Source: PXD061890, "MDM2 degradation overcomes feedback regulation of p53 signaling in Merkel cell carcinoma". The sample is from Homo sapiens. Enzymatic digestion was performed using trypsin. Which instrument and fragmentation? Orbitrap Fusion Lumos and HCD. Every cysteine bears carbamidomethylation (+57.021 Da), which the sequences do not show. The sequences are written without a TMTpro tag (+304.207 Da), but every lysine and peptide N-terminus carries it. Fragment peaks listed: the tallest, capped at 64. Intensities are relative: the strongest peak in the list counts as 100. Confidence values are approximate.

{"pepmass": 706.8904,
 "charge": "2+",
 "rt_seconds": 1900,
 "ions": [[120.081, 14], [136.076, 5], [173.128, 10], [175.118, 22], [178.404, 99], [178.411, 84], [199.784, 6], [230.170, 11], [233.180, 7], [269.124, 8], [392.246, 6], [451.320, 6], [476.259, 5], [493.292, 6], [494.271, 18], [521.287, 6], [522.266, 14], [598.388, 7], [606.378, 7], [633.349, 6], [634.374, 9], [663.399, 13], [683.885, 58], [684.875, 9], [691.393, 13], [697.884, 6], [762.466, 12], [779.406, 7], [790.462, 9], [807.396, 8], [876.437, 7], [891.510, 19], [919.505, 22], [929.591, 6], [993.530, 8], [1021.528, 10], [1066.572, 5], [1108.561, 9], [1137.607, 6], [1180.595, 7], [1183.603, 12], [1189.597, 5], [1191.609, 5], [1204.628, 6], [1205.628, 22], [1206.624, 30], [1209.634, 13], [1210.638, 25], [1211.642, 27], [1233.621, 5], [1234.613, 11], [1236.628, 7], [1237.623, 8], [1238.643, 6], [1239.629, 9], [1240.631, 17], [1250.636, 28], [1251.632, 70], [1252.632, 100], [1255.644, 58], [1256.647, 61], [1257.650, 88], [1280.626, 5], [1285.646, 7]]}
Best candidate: STLMVSDVTR 0.90
Mass error: -0.2 ppm
Share of listed intensity explained: 6%
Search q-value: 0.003
Protein's organism: Homo sapiens
Matched peaks: 175.118 (y1 +R), 807.396 (y7), 1021.528 (y9 +TL), 392.246 (b1 +S), 493.292 (b2 +T), 606.378 (b3 +L), 1137.607 (b8), 1238.643 (b9 +T), 697.884 (precursor-H2O++)